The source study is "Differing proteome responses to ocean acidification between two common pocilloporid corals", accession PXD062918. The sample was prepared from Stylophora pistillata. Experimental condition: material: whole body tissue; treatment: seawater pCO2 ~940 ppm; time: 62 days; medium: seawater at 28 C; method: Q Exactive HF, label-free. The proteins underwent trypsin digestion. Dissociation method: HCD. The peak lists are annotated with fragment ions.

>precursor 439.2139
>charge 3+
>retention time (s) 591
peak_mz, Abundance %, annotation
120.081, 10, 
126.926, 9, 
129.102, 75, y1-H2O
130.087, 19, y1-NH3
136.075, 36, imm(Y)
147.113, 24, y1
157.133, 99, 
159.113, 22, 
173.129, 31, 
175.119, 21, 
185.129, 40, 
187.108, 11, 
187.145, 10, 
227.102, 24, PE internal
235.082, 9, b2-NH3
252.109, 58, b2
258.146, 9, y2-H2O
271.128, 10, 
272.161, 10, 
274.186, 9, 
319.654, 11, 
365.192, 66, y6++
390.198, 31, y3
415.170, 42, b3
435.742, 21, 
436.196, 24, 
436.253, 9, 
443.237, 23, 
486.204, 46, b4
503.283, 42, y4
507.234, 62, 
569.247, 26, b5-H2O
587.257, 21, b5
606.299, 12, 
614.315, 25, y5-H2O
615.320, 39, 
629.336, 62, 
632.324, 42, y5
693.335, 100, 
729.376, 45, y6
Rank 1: NHYATPEINEK - 0.99
Modified residues: none
Formula: C57H86N16O20
Calculated mass: 1314.6204 Da
Error: -0.4 ppm
Matched intensity: 50%
Order not fixed by the main ion series: N1-H2, N9-E10